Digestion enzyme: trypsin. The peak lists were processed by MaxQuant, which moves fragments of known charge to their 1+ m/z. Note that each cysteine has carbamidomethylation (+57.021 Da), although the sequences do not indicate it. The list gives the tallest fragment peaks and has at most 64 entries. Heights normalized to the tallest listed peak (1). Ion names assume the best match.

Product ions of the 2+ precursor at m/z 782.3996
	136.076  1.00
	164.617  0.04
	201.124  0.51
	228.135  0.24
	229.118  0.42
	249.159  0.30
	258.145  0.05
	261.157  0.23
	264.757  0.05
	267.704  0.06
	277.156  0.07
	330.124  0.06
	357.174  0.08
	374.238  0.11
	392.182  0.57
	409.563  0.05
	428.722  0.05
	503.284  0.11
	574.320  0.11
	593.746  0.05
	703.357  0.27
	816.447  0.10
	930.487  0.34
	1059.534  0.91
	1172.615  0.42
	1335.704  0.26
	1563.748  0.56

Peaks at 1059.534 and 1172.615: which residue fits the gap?
The spacing of 113.081 matches leucine or isoleucine (L/I), whose residue mass is 113.084.

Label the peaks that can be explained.
Y immonium (136.076), y9 (1059.534), b3 (392.182), a2 (201.124), y10 (1172.615), b2 (229.118), y8 (930.487), internal-LY-CO (249.159), y6 (703.357), internal-NL (228.135), y2 (261.157), y5 (574.320), y3 (374.238), y4 (503.284), y7 (816.447), internal-LY (277.156)

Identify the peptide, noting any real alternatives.
  DLYIENLEAEINK (0.99)

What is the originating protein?
Protein lava lamp-like (LOC113508037, A0A7E5X0V2, Trichoplusia ni), residues 1483 to 1495.

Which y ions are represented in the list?
y2, y3, y4, y5, y6, y7, y8, y9 and y10.